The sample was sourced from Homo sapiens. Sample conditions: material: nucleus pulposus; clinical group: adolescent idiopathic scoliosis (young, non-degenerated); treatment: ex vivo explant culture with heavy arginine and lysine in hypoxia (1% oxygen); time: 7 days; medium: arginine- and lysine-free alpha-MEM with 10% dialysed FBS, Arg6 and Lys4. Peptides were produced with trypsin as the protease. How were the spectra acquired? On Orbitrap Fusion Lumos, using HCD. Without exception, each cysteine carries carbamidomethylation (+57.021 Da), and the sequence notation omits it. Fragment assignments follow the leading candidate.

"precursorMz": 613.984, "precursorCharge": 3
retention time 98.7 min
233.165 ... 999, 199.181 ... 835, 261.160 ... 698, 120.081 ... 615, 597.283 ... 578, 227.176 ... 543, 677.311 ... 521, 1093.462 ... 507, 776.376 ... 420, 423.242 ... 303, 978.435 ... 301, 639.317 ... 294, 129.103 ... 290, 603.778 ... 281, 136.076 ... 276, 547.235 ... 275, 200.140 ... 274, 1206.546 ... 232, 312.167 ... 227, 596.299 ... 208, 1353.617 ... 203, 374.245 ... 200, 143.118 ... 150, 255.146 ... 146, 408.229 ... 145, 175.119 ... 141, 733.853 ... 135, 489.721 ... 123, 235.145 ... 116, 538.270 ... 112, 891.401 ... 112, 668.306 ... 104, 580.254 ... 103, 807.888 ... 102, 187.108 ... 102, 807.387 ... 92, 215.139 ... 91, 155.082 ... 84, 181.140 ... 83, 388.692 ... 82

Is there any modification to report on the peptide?
Yes, it bears a heavy SILAC label on R15.

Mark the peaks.
120.081 immonium F; 181.140 y1+; 199.181 a2+; 227.176 b2+; 233.165 internal-LF-CO; 261.160 internal-LF; 374.245 b3+; 388.692 y6++; 408.229 internal-FIF; 423.242 y3+; 489.721 y8++; 538.270 y4+; 547.235 y9++; 603.778 y10++; 639.317 y5+; 668.306 y11-H2O++; 677.311 y11++; 733.853 y12++; 776.376 y6+; 807.387 y13++; 807.888 y13++ isotope; 891.401 y7+; 978.435 y8+; 1093.462 y9+; 1206.546 y10+; 1353.617 y11+

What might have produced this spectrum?
ILFIFIDSDHTDNQR[+6.0201] [99%]

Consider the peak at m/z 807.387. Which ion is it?
m/z 807.387 is assigned as y13++, that is, the last 13 residues (FIFIDSDHTDNQR), charge 2+.

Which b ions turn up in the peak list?
b2 and b3.

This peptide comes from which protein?
Protein disulfide-isomerase (P4HB, P07237), residues 286 to 300.

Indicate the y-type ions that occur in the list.
y1, y3, y4, y5, y6, y7, y8, y9, y10, y11, y12 and y13.